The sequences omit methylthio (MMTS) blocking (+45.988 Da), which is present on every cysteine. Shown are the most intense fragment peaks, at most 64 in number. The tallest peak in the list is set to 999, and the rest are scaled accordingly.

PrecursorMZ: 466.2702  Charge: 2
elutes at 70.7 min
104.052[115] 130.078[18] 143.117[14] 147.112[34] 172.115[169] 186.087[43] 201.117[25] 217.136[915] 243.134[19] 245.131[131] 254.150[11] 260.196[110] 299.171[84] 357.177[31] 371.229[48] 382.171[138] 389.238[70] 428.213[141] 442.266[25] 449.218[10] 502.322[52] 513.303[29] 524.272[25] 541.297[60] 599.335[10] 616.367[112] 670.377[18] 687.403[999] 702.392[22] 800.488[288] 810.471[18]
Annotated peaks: y1 (147.112) | y2 (260.196) | y3 (389.238) | y4 (502.322) | y5 (616.367) | y6 (687.403) | y7 (800.488) | b2 (245.131) | y3-18 (371.229) | y5-17 (599.335) | y6-17 (670.377) | a2 (217.136) | AN internal (186.087) | IE internal (243.134) | IAN internal (299.171) | NIE internal (357.177) | ANIE internal (428.213) | imm. M (104.052)
Best match: MIANIELK, probable, 90%
PTMs: none
Bonds covered: 7 of 7
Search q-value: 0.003

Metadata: Protein digestion was performed with trypsin. Data acquired on LTQ Orbitrap Elite.